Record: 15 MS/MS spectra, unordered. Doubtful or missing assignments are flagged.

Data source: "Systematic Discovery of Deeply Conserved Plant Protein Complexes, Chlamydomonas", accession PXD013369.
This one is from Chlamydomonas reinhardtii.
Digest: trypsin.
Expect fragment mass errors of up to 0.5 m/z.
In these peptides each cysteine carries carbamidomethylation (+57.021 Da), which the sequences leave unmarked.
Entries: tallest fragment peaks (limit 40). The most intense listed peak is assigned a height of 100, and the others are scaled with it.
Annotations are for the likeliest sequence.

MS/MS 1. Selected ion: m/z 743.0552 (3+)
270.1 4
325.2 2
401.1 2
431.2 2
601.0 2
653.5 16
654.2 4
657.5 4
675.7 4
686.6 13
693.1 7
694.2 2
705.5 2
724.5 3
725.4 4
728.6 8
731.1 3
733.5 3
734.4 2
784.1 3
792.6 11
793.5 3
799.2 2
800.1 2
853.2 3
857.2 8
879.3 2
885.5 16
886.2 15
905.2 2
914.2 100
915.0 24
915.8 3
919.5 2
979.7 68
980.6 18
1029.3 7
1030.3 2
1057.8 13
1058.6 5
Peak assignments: y3 +KQR 431.2 | y12^2+ 657.5 | y13^2+ +A 693.1 | y15^2+ +QA 792.6 | y16^2+ +E 857.2 | y17^2+ +G 885.5 | y18^2+ +G 914.2 | y19^2+ +M 979.7 | y19^3+ 653.5 | y20^2+ +V 1029.3 | y20^3+ 686.6 | y21^2+ +G 1057.8 | y21^3+ 705.5 | b3 +IGV 270.1 | b4 +M 401.1
Peptide call: IGVMGGEQAAGVLAQVEADKQR
Assignment confidence: very high
Modified residues: none; Formula: C93H159N29O32S; Mass error: +0.5 ppm; Cleavages seen: 10 of 21

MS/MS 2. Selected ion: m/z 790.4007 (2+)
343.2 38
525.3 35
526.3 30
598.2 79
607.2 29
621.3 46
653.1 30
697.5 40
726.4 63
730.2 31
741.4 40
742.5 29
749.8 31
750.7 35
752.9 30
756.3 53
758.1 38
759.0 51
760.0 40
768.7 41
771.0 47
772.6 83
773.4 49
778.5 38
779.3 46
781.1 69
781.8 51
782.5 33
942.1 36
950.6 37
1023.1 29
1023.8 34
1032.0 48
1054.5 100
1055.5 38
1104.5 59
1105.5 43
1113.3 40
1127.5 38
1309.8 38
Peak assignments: y3 +APR 343.2 | y6 +SPA 598.2 | y14 1054.5 | b10 697.5 | precursor-H2O^2+ 781.1 | y14 13C 1055.5
Peptide call: LAGAAAAGGGGGGGGSPAAPR
Assignment confidence: low

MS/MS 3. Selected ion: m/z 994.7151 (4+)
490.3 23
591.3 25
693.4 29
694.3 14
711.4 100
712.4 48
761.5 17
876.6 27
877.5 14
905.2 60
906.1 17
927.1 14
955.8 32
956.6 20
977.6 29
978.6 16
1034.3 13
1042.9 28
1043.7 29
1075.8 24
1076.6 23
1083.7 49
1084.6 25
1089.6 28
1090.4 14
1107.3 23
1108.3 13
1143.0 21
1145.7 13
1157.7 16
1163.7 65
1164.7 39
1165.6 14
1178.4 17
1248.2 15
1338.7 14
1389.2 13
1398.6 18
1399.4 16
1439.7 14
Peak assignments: y4 490.3 | y5 +T 591.3 | y7 +GL 761.5 | y8 +D 876.6 | y9 +T 977.6 | y17^2+ 955.8 | y19^2+ +SS 1042.9 | y20^2+ +E 1107.3 | y21^2+ +A 1143.0 | y22^2+ +A 1178.4 | b7 711.4 | b7-H2O 693.4 | b22-H2O^2+ 1075.8 | y16^2+ or b9 905.2 | y10-H2O or b11-H2O 1145.7 | b7-H2O 13C 694.3 | b7 13C 712.4 | y8 13C 877.5 | y9 13C 978.6
Peptide call: MTPQPGVPPEECGAAVAAESSTGTWTTVWTDGLTSLDR
Assignment confidence: high
Modified residues: only the fixed ones; Formula: C170H263N45O61S2; Mass error: +0.3 ppm; Cleavages seen: 11 of 37

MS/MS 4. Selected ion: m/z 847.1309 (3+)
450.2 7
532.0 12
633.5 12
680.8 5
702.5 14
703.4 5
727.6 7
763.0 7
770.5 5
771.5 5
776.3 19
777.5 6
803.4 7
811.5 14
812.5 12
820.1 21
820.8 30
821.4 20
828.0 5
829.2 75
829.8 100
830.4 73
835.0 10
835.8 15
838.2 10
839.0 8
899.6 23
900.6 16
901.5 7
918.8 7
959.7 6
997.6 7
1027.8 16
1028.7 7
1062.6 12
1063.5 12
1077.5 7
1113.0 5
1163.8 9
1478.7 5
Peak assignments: y8 899.6 | y8^2+ 450.2 | y9 +Y 1062.6 | y9^2+ 532.0 | y18^2+ 1027.8 | y19^2+ +V 1077.5 | y20^2+ +A 1113.0 | b12^2+ 633.5 | b15^2+ +LVY 820.8 | b13-H2O^2+ 680.8 | y8 13C 900.6
Peptide call: TLTAVHDAILDDLVYPTEIVGKR
Assignment confidence: high
Modified residues: none; Formula: C114H187N29O36; Mass error: +0.6 ppm; Cleavages seen: 6 of 22

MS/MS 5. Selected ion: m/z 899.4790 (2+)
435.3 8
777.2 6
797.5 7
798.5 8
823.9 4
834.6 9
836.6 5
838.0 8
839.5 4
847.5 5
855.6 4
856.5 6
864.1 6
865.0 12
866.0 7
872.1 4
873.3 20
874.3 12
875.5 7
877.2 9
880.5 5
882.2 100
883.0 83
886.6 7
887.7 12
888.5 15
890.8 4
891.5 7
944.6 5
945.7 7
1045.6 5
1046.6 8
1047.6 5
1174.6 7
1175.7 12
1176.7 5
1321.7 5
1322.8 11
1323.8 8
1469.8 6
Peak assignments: y7 797.5 | y8 +F 944.6 | y9 +T 1045.6 | y10 +E 1174.6 | y11 +F 1321.7
Peptide call: MPTFFETFPVLLLDK
Assignment confidence: high
Modified residues: none; Formula: C88H132N16O22S; Mass error: +0.6 ppm; Cleavages seen: 5 of 14

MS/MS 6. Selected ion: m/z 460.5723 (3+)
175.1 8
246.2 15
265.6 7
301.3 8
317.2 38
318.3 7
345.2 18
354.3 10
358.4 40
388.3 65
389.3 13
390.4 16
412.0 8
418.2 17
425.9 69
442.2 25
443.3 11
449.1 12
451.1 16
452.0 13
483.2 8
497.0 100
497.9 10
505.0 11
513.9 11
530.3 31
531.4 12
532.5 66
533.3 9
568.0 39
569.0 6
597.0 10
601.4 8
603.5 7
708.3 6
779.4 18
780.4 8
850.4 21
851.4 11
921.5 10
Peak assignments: y1 +R 175.1 | y2 +A 246.2 | y3 +A 317.2 | y4 +A 388.3 | y6 +AA 530.3 | y6^2+ 265.6 | y7 +A 601.4 | y7^2+ 301.3 | y11^2+ 449.1 | y12^2+ +E 513.9 | b5 354.3 | b6 +E 483.2 | b9 +PGA 708.3 | b10 +A 779.4 | b10^2+ 390.4 | b11 +A 850.4 | b11^2+ 425.9 | b12 +A 921.5 | b13^2+ +A 497.0 | b14^2+ +A 532.5 | b15^2+ +A 568.0 | b16^2+ +A 603.5 | y5-NH3 442.2 | y12-H2O^2+ 505.0 | y4 13C 389.3 | y6 13C 531.4 | b10 13C 780.4 | b11 13C 851.4
Peptide call: AGPGAEPGAAAAAAAAR
Assignment confidence: very high
Modified residues: none; Formula: C57H94N20O20; Mass error: -0.2 ppm; Cleavages seen: 10 of 16

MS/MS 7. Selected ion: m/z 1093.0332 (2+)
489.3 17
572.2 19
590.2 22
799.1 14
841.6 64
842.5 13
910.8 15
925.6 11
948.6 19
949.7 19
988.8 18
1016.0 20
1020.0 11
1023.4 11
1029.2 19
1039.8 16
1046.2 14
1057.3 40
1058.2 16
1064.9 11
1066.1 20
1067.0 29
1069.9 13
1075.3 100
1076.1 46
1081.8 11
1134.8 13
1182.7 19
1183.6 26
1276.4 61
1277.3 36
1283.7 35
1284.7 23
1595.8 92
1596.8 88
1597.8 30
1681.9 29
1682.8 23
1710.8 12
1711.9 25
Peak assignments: y5 489.3 | y9 948.6 | y11 +SF 1182.7 | y12 +T 1283.7 | y15 +PSQ 1595.8 | y16 +D 1710.8 | y20^2+ 1029.2 | y21^2+ +G 1057.3 | b7 590.2 | y20-H2O^2+ 1020.0 | b7-H2O 572.2 | y12 13C 1284.7 | y15 13C 1596.8
Peptide call: AGGTGMDPSQTSFFQALGIATK
Assignment confidence: high
Modified residues: none; Formula: C95H149N25O32S; Mass error: -0.1 ppm; Cleavages seen: 8 of 21

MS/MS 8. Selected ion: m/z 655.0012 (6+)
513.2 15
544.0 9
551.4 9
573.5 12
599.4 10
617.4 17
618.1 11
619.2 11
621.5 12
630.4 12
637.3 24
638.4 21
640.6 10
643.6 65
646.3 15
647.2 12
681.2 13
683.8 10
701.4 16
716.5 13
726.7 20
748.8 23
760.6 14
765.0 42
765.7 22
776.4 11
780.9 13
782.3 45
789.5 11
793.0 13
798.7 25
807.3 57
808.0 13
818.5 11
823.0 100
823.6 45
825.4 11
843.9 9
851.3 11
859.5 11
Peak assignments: y5 630.4 | y6 +A 701.4
Peptide call: APELNIPAEEEEPAKEEAKPAAAAAAAKEEPAAEEKPK
Assignment confidence: low

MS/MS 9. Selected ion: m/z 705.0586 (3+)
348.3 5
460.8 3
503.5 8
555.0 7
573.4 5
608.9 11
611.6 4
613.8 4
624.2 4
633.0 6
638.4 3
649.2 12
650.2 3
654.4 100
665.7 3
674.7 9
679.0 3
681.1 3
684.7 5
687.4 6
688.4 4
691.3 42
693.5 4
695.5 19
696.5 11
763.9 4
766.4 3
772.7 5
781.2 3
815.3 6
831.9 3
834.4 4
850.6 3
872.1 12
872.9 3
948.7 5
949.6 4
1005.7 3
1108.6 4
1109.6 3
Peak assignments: y7 695.5 | y8 +A 766.4 | y11 +PAA 1005.7 | y11^2+ 503.5 | y19^2+ 850.6 | b12 1108.6 | b12^2+ 555.0 | b15^2+ +PAA 674.7 | b12 13C 1109.6
Peptide call: LQATGKPQAAAAPAAAPPAPASR
Assignment confidence: low
Alternative assignments: AQLEALRLHQHQNRLER at M+1 - very low

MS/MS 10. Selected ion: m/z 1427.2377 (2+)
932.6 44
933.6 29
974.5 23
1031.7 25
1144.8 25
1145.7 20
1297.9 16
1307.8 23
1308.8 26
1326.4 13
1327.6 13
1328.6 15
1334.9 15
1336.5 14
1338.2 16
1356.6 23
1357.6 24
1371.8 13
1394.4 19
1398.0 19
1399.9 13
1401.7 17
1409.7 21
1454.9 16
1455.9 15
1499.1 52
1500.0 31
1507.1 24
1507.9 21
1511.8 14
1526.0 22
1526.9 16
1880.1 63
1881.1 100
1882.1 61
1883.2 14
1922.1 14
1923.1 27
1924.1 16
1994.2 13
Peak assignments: y9 932.6 | y10 +V 1031.7 | y11 +L 1144.8 | y12 +Y 1307.8 | y13 +F 1454.9 | y14 +A 1526.0 | y17 +PEQ 1880.1 | b9 974.5 | b12 +PEQ 1328.6 | b13 +A 1399.9 | b17 1922.1 | y9 13C 933.6 | y11 13C 1145.7 | y13 13C 1455.9 | y14 13C 1526.9
Peptide call: IFAGELDDLPEQAFYLVGNITEAISK
Assignment confidence: high
Modified residues: none; Formula: C131H201N29O42; Mass error: +4.4 ppm; Cleavages seen: 7 of 25

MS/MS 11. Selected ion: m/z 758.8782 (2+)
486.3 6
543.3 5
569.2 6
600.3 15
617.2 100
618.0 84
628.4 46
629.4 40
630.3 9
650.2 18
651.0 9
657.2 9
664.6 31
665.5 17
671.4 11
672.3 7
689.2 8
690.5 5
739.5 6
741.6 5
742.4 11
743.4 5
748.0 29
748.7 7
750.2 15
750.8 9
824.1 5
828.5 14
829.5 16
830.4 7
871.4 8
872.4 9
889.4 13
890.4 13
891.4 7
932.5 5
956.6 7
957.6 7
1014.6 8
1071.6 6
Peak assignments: y6 628.4 | y8 +AE 828.5 | y10 +GA 956.6 | y16^2+ 650.2 | b12 889.4 | y7-H2O 739.5 | b7-H2O 486.3 | b8-H2O 543.3 | b9-H2O 600.3 | b10-H2O 671.4 | b11-H2O 742.4 | b12-H2O 871.4 | precursor-H2O^2+ 750.2
Peptide call: FAGGGGGGGAAEPSAVVR
Assignment confidence: high
Modified residues: none; Formula: C64H101N21O22; Mass error: -0.8 ppm; Cleavages seen: 4 of 17

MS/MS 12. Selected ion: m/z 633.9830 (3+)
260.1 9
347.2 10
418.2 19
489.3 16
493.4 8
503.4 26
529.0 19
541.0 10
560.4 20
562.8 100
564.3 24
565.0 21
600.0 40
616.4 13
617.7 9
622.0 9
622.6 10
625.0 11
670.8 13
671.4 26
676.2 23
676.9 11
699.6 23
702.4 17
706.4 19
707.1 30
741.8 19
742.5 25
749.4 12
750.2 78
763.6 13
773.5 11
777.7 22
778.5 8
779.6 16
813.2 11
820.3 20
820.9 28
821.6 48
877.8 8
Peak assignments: y3 +AEK 347.2 | y4 +A 418.2 | y5 +A 489.3 | y6 +A 560.4 | y8 +AA 702.4 | y9 +A 773.5 | y20^2+ 820.9 | b2 +VC 260.1 | b11^2+ 493.4 | b12^2+ +A 529.0 | b13^2+ +A 564.3 | b14^2+ +A 600.0 | b16^2+ +AA 670.8 | b17^2+ +A 706.4 | b18^2+ +A 741.8 | b19^2+ +A 777.7 | b20^2+ +A 813.2 | b21^2+ +E 877.8
Peptide call: VCPAGSGADVAAAAAAAAAAEK
Assignment confidence: high
Modified residues: only the fixed ones; Formula: C78H130N24O29S; Mass error: +6.1 ppm; Cleavages seen: 11 of 21

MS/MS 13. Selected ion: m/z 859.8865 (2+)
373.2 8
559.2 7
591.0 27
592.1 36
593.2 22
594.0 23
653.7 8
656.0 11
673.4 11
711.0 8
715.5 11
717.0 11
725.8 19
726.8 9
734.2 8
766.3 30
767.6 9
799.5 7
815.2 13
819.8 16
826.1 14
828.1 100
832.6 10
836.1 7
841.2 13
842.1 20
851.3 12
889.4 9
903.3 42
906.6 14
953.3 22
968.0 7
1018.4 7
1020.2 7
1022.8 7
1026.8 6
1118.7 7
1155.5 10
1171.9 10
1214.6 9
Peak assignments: y8 766.3 | y9 +H 903.3 | y10 +D 1018.4 | y11^2+ +V 559.2 | y12 +P 1214.6 | b9 953.3 | b4-H2O 373.2 | a7 673.4
Peptide call: GSVM(ox)NPVDHPHGGGEGR
Assignment confidence: high
Modified residues: oxidation on M4; Formula: C69H107N25O25S; Mass error: -0.4 ppm; Cleavages seen: 5 of 16

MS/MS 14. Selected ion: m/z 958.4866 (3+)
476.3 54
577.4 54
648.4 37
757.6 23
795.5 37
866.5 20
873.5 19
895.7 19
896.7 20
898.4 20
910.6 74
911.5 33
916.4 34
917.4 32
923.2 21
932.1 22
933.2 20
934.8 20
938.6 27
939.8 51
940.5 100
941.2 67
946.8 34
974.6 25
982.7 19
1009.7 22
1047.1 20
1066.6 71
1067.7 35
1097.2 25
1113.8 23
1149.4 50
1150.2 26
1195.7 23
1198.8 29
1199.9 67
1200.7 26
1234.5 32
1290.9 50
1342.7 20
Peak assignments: y4 476.3 | y5 +T 577.4 | y6 +A 648.4 | y7 +F 795.5 | y8 +D 910.6 | y9 +V 1009.7 | y10 +G 1066.6 | y11 +E 1195.7 | y12 +F 1342.7 | b10 974.6 | b19^2+ 982.7 | b21^2+ +DF 1113.8 | b22^2+ +A 1149.4 | b23^2+ +T 1199.9 | b15-H2O^2+ 757.6 | b17-H2O^2+ 895.7 | b25-H2O^2+ 1290.9 | y8 13C 911.5 | y10 13C 1067.7
Peptide call: TLSSAAQTTIELDSLFEGVDFATSITR
Assignment confidence: high
Modified residues: none; Formula: C125H201N31O46; Mass error: +1.3 ppm; Cleavages seen: 10 of 26

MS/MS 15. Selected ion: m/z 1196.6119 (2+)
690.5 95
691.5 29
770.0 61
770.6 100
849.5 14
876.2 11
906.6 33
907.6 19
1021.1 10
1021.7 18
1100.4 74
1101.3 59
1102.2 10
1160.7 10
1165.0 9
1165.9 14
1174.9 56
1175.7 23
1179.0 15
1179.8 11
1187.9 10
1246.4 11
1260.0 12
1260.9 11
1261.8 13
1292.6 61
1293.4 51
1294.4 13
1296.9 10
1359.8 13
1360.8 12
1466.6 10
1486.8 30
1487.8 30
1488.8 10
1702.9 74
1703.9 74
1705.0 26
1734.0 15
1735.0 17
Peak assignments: y6 690.5 | y8 +TD 906.6 | y9 +D 1021.7 | y13^2+ 770.0 | y15^2+ +PD 876.2 | b12 1486.8 | b14 +TD 1702.9 | y10-NH3 1160.7 | y15-NH3 1734.0 | precursor-H2O^2+ 1187.9 | y6 13C 691.5 | y8 13C 907.6 | b12 13C 1487.8 | b14 13C 1703.9 | y15-NH3 13C 1735.0
Peptide call: LTYYTPDYVVRDTDILAAFR
Assignment confidence: high
Modified residues: none; Formula: C111H166N26O33; Mass error: -0.8 ppm; Cleavages seen: 5 of 19